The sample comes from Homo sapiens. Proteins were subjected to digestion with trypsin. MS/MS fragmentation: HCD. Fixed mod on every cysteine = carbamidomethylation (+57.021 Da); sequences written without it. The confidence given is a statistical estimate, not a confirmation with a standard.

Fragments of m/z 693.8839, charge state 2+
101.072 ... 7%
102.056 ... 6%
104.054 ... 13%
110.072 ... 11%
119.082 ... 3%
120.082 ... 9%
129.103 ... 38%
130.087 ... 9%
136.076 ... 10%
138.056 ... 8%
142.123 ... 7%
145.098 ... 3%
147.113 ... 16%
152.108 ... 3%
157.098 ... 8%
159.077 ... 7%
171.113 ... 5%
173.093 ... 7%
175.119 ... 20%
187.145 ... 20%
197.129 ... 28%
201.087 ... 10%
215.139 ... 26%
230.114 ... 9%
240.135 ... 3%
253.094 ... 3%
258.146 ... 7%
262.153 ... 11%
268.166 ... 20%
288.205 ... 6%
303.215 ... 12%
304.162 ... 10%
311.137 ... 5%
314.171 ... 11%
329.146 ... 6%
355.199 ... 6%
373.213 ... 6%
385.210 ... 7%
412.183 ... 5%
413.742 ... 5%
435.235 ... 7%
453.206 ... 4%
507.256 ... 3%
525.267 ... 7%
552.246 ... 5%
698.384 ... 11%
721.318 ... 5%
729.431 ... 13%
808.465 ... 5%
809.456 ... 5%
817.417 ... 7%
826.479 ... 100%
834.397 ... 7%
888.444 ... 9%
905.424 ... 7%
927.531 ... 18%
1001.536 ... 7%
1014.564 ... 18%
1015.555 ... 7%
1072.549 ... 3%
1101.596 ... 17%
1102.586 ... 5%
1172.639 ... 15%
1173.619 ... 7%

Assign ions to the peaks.
y1+ 147.11
y2+ 303.22
y6+ 729.43
y7+ 826.48
y7++ 413.74
y8+ 927.53
y9+ 1014.56
y10+ 1101.60
y11+ 1172.64
b2+ 215.14
b4+ 373.21
y1-H2O+ 129.10
y1-NH3+ 130.09
y7-H2O+ 808.47
y7-NH3+ 809.46
b2-H2O+ 197.13
b3-H2O+ 268.17
b4-H2O+ 355.20
a2+ 187.15
int. TA-CO 145.10
int. AS 159.08
int. TA 173.09

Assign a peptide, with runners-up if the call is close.
LTASSTPPTLDRK (very high, 99%)

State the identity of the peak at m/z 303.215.
For m/z 303.215, the assignment is y2+: the last 2 residues (RK), charge 1+.

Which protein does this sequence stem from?
Exportin-4 (XPO4, Q9C0E2), residues 1116 to 1128.